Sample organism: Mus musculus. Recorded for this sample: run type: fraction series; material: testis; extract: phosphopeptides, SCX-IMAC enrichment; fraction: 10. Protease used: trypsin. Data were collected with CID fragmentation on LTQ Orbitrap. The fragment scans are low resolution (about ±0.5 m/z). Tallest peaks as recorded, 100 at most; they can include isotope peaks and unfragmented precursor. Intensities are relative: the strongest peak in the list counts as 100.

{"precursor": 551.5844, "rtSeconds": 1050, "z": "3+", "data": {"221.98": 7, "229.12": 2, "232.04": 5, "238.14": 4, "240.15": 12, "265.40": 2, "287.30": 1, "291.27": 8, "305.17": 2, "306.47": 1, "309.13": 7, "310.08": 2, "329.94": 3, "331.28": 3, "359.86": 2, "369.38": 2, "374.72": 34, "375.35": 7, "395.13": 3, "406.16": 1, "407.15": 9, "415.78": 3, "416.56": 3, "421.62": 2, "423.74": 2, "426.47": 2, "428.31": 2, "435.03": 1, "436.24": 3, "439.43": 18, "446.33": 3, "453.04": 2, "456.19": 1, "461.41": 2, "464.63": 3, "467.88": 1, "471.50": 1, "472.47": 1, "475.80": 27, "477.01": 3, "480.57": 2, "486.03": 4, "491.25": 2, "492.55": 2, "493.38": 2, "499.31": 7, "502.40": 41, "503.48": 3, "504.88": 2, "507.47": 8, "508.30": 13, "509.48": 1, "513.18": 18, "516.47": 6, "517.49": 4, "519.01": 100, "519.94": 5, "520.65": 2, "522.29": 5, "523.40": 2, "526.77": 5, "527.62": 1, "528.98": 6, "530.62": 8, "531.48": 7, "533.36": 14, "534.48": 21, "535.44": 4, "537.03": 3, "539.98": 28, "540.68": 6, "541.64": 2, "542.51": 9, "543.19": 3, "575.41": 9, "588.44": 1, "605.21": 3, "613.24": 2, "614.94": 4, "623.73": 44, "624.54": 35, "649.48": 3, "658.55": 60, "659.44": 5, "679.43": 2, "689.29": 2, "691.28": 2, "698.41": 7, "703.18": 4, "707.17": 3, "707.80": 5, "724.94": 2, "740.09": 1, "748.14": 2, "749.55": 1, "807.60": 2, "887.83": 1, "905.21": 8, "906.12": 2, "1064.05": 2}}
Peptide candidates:
#1 [Gln->pyro-Glu]-QKS[Phospho]PAQSDSTTQRR (confident)
PTMs: cyclisation to pyroglutamate on the N-terminus and phosphorylation on S3; Formula: C62H106N23O28P; Theoretical neutral mass: 1651.7315 Da; Share of listed intensity explained: 49%; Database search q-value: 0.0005; Protein match: AF4/FMR2 family member 4 (Aff4, Q9ESC8); Residues: 542-555; Species: Mus musculus; Precursor neutral mass: 1651.731 Da; Stretches of unproven order: Q1-K2, P4-A5, S7-D8, S9-R14
Assigned peaks: 240.15 (b2), 309.13 (b3-H3PO4), 374.72 (y6++), 407.15 (b3), 439.43 (y12-H3PO4+++), 475.80 (y8++), 519.01 (prec-H3PO4+++), 539.98 (y9++), 542.51 (y4-H2O), 575.41 (y10++ or b5), 623.73 (y11++), 658.55 (y12-H3PO4++), 703.18 (b6), 905.21 (b8), 906.12 (b8 M+1)